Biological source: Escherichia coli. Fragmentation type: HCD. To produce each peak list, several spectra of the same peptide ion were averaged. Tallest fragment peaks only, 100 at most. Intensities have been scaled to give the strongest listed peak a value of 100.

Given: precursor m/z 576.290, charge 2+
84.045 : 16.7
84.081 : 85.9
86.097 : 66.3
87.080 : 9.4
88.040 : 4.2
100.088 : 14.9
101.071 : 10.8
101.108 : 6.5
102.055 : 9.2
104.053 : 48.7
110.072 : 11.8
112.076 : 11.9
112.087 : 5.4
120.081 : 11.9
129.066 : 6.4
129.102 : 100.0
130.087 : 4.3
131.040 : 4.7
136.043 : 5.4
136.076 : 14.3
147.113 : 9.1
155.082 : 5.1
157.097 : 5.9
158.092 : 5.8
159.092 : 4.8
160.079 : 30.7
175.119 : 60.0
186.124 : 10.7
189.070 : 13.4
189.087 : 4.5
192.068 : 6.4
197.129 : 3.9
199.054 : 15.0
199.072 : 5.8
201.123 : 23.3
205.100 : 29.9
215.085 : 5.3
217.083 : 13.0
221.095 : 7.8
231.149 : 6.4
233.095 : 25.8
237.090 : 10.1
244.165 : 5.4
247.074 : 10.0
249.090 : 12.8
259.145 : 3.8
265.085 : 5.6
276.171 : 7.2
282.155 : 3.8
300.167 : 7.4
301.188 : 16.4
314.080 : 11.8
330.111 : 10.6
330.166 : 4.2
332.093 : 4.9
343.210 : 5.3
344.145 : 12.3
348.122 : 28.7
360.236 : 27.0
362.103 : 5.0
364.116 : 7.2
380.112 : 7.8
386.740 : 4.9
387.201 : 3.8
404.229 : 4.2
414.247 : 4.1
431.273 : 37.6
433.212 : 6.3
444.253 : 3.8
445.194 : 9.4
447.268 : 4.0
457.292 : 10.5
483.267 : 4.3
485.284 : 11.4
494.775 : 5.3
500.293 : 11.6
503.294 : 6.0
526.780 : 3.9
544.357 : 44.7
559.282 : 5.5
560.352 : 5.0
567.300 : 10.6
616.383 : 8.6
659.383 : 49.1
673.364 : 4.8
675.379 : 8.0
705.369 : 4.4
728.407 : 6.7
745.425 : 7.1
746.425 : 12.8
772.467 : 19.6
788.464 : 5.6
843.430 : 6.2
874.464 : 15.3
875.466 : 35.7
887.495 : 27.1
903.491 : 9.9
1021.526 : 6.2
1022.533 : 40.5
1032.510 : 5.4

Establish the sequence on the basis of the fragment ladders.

Precursor m/z 576.290 at 2+ works out to 1150.565 Da neutral mass.

y ladder, starting at 19.018 for water plus a proton, read from the C-terminus:
y1 175.119: +156.101 = R
y3 360.236: +185.117 = a gap that could be G + K
y4 431.273: +71.037 = A
y5 544.357: +113.084 = L/I
y6 659.383: +115.026 = D
y7 772.467: +113.084 = L/I
y8 903.491: +131.024 = possibly M
The gap from the last y ion to the whole peptide (MH+) is 248.08, which corresponds to a gap that could be M(+15.99) + T

We read the b series from the N-terminus, starting from a proton (1.007):
b2 249.090: +248.083 = a gap that could be M(+15.99) + T
b3 380.112: +131.022 = possibly M

Result: [gap 248.083][gap 131.022]LDLA[gap 185.117]R, incomplete where a mass is shown. L stands for leucine or isoleucine, which have the same mass.

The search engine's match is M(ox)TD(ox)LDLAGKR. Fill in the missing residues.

248.083 Da is M(ox)T, whose residues add up to 248.083.
131.022 Da is D(ox), whose residues add up to 131.022.
185.117 Da is GK, whose residues add up to 185.116.
Its calculated mass is 1150.565 Da, and the precursor gives 1150.565.

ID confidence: 99%
Fragment assignments: 175.119 = y1 +R, 360.236 = y3 +GK, 431.273 = y4 +A, 544.357 = y5 +L, 659.383 = y6 +D, 772.467 = y7 +L, 386.740 = y7^2+, 903.491 = y8 +D(ox), 249.090 = b2 +M(ox)T, 380.112 = b3 +D(ox), 158.092 = y1-NH3, 343.210 = y3-NH3, 414.247 = y4-NH3, 362.103 = b3-H2O, 221.095 = a2, 84.081 = imm K-NH3, 86.097 = imm L/I, 88.040 = imm D, 101.108 = imm K, 104.053 = imm M, 112.087 = imm R-NH3